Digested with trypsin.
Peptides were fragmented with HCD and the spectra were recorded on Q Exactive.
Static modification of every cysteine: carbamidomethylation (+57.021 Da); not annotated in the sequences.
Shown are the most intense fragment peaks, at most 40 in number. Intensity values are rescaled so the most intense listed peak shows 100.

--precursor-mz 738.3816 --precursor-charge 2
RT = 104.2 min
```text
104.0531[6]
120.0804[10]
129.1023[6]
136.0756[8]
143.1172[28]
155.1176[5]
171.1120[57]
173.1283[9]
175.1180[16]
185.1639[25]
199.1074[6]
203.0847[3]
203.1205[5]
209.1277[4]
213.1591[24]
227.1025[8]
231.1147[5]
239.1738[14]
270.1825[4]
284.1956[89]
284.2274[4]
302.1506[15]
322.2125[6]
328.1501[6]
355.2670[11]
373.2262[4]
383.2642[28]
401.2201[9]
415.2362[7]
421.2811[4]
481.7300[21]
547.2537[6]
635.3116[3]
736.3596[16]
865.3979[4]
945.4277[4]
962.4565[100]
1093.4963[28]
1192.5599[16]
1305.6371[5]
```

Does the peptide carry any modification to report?
No modification to report.

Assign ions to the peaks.
175.12 = y_1 +R, 635.31 = y_5, 736.36 = y_6 +T, 865.40 = y_7 +E, 962.46 = y_8 +P, 481.73 = y_8++, 1093.50 = y_9 +M, 547.25 = y_9++, 1192.56 = y_10 +V, 1305.64 = y_11 +I, 171.11 = b_2 +AV, 284.20 = b_3 +I, 383.26 = b_4 +V, 945.43 = y_8-NH3, 143.12 = a_2, 355.27 = a_4, 185.16 = int(VI-CO), 199.11 = int(PE-CO), 203.12 = int(VM-CO), 213.16 = int(VI), 227.10 = int(PE), 231.11 = int(VM), 328.15 = int(PET), 104.05 = Imm-M

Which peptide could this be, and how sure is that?
AVIVMPETMSLER
Chance of being right: 0.99

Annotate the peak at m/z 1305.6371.
Assignment for m/z 1305.6371: y_11, i.e. the last 11 residues (IVMPETMSLER), charge 1+.